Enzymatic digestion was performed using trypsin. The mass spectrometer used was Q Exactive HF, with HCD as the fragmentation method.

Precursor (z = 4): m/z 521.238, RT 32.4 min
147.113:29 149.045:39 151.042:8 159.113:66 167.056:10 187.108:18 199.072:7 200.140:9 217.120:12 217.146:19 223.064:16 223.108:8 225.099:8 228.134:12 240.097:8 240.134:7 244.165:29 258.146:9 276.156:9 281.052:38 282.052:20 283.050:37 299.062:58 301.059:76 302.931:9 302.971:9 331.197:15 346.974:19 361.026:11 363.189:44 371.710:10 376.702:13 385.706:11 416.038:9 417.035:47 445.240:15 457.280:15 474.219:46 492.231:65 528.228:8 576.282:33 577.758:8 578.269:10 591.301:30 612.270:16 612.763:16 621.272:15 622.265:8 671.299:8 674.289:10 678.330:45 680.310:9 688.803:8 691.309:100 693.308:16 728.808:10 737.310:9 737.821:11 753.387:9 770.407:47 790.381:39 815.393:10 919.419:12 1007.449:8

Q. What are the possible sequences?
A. SVSHENKEQDSYSVESEK, confident, 99%

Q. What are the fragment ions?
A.
- y1, 147.113
- a2, 159.113
- b2, 187.108
- y2-H2O, 258.146
- y2, 276.156
- y3, 363.189
- y4-H2O, 474.219
- y4, 492.231
- b10^2, 577.758
- y5, 591.301
- b11-H2O^2, 612.270
- b11-NH3^2, 612.763
- b11^2, 621.272
- y6, 678.330
- b13-H2O^2, 737.310
Probably mixed in: KKAEPSEVDMNSPK (3+), giving y2 244.165, y3 331.197, y4 445.240, b4 457.280, y5 576.282, y6 691.309, b7 770.407, y7 790.381, y8 919.419